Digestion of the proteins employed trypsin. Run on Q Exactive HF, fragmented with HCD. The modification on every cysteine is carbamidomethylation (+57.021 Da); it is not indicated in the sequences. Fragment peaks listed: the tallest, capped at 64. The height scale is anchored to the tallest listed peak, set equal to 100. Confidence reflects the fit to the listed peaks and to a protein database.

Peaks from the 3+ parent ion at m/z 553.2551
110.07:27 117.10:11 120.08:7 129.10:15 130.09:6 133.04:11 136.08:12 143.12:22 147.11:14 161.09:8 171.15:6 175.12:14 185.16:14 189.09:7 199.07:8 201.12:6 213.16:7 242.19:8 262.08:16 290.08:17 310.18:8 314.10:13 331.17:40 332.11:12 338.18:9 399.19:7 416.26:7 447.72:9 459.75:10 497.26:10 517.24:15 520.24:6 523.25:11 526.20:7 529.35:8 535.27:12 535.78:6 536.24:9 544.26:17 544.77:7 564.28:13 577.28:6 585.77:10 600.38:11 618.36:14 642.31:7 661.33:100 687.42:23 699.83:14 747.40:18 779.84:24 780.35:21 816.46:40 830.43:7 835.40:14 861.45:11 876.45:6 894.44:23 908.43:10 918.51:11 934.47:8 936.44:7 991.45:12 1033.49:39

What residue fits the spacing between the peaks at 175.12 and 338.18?
The peaks are 163.06 apart, matching tyrosine (Y) with residue mass 163.06.

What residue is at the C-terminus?
Arginine, written R.

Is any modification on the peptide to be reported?
No modifications to list.

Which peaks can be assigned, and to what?
y8 1033.49; immonium H 110.07; y12++ 779.84; y8++ 517.24; y11++ 699.83; y1 175.12; immonium Y 136.08; y4 523.25; immonium C(cam) 133.04; y9++ 585.77; y2 338.18; immonium F 120.08; y10++ 642.31; y7 936.44

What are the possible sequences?
VCDIHPEFHANYR
How sure: very strong, 99%
Likely interfering peptide: CEESAIQLR (2+, m/z 553.27): b2 290.08; y3 416.26; y4 529.35; y5 600.38; y6 687.42; y7 816.46